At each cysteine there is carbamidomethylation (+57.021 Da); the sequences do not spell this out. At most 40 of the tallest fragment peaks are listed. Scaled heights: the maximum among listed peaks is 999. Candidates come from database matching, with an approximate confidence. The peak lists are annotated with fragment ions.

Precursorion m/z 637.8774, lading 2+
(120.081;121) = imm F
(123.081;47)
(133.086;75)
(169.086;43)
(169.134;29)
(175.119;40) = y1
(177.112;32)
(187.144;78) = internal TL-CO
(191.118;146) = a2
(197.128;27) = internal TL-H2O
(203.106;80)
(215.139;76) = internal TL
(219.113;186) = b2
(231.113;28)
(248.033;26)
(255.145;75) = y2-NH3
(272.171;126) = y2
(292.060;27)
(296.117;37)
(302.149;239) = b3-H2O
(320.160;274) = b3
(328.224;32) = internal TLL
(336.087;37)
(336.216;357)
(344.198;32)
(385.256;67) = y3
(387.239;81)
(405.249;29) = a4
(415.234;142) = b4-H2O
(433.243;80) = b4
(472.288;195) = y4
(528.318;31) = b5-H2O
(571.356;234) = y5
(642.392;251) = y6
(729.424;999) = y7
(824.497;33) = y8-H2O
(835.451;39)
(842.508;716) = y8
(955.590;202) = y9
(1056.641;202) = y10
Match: AFTLLSAVSLPR - 99%
Modified residues: none; Molecular formula: C59H99N15O16; Monoisotopic mass: 1273.7394 Da; Error: +0.6 ppm; Explained intensity: 83%; Bonds covered: 10 of 11; Measured neutral mass: 1273.740 Da

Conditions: The sample was prepared from Homo sapiens. Recorded for this sample: run type: fraction series; strain: HEK293; material: cells; fraction: 21. Fragmentation technique: HCD.